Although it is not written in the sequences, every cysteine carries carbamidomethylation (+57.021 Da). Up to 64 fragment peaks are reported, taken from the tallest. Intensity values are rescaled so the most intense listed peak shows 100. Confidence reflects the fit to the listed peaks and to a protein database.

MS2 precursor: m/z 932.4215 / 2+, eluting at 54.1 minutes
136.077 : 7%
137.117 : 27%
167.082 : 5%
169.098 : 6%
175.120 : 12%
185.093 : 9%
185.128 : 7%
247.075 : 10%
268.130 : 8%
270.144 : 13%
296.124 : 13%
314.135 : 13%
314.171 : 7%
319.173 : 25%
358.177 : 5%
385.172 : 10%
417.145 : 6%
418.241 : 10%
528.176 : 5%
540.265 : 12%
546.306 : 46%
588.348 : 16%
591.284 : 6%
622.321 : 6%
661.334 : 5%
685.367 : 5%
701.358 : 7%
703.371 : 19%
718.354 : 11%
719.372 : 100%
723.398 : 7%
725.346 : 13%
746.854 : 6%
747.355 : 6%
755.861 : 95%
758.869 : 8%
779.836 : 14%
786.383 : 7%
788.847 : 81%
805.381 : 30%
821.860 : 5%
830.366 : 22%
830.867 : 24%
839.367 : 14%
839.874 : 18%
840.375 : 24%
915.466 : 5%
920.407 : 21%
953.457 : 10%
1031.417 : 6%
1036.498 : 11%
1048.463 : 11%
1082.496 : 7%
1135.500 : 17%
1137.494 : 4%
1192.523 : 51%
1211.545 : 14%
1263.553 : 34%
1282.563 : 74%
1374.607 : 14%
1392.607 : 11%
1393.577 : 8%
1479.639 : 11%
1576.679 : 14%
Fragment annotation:
- int. PS-H2O, 167.082
- b(2)-H2O, 169.098
- y(1), 175.120
- int. PS, 185.093
- b(3)-H2O, 270.144
- int. PSE-H2O, 296.124
- int. PSE, 314.135
- y(3), 319.173
- int. PSEA, 385.172
- y(4), 418.241
- y(6), 546.306
- y(7), 661.334
- y(8), 718.354
- y(17)-H2O++, 779.836
- y(17)++, 788.847
- y(9), 805.381
- y(18)-H2O++, 830.366
- y(18)-NH3++, 830.867
- y(18)++, 839.367
- y(18)++ iso1, 839.874
- y(18)++ iso2, 840.375
- y(10), 920.407
- y(11), 1048.463
- y(12), 1135.500
- y(13), 1192.523
- y(14), 1263.553
- y(15)-H2O, 1374.607
- y(15), 1392.607
- y(16), 1479.639
- y(17), 1576.679
Suggested sequence: VSTPSEAGSQDSGDGAVGSR [0.99]
Modified residues: none; Elemental formula: C72H118N24O34; Matched intensity: 52%; Species: Homo sapiens; Neutral mass: 1862.828 Da; Order taken from the database: V1-S2, G15-A16, G18-S19

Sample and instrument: Source organism: Homo sapiens. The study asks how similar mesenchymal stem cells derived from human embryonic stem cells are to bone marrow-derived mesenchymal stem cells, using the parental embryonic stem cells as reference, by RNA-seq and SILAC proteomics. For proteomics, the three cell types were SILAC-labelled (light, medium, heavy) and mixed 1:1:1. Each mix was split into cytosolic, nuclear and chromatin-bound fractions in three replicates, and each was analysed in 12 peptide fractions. Sample conditions: material: cultured cells; method: SILAC triplex (light, medium, heavy), Q Exactive HCD DDA; mixed cell types: embryonic stem cells, embryonic stem cell-derived MSC, bone marrow-derived MSC; extract: cytosolic protein fraction; fraction: 1. MS/MS fragmentation: HCD.